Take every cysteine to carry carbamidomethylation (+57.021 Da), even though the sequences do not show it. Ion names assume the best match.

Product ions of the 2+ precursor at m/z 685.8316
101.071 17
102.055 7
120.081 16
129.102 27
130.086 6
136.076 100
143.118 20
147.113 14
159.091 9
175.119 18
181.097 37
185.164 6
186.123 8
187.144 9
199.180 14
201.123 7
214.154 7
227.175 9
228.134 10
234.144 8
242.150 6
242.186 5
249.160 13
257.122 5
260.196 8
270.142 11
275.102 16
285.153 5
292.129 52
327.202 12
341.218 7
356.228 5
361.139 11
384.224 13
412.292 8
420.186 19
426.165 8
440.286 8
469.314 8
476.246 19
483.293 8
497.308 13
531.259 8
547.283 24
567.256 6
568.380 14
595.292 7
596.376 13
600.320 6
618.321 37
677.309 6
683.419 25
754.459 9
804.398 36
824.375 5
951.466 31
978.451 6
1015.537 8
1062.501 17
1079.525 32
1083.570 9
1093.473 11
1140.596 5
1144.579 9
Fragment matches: Q immonium (101.071), F immonium (120.081), y1-H2O (129.102), y1-NH3 (130.086), Y immonium (136.076), y1 (147.113), W immonium (159.091), y2 (234.144), int QQ (257.122), b2-NH3 (275.102), b2 (292.129), b3 (420.186), y5 (476.246), y10-H2O^2 (531.259), y6 (547.283), b4 (567.256), y11-H2O^2 (595.292), y7 (618.321), precursor-NH3^2 (677.309), y8 (804.398), b6 (824.375), y9 (951.466), y10-NH3 (1062.501), y10 (1079.525)
Proposed peptide: YQQFWAAGNASK, 90%
Modifications: none | Molecular formula: C63H87N17O18 | Explained intensity: 55% | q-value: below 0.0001

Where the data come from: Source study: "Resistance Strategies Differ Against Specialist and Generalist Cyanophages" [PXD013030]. Sample details: organism: Synechococcus; treatment: cyanophage infection. Enzymatic digestion was performed using trypsin. Fragmentation by HCD; spectra measured on Q Exactive.